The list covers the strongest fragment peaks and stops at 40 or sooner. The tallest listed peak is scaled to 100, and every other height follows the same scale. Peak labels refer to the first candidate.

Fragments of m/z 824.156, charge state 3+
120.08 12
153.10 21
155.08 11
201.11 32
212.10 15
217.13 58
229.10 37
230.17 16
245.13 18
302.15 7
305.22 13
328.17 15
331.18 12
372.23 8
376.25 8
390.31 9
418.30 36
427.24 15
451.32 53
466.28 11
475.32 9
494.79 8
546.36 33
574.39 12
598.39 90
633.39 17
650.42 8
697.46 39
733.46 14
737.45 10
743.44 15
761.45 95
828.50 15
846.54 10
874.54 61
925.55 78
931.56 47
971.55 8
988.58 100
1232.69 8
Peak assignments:
y1: 451.32
y2: 598.39
y3: 697.46
y4: 828.50
y5: 925.55
b1: 418.30
b2: 546.36
b3: 633.39
b4: 761.45
b5: 874.54
b6: 931.56
b7: 988.58
b9: 1232.69
b4-H2O: 743.44
b7-NH3: 971.55
a1: 390.31
a4: 733.46
a5: 846.54
GP internal: 155.08
PM-CO internal: 201.11
GGP internal: 212.10
PF-CO internal: 217.13
PM internal: 229.10
PF internal: 245.13
GPF internal: 302.15
PMV internal: 328.17
imm F: 120.08
tag ion: 305.22
Matches: {"[TMTpro]-IQSQIGGPFLSLPMVFK[TMTpro]": "99%"}
Elemental formula: C104[13C]14H190N22[15N]4O28S
Calculated mass: 2469.4315 Da
Explained intensity: 87%
Protein's organism: Mus musculus

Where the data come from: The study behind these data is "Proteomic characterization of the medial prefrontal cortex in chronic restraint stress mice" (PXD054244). This sample is of Mus musculus origin. Recorded for this sample: material: medial prefrontal cortex. The protein sample was treated with trypsin for digestion. The spectra were recorded on Orbitrap Fusion Lumos.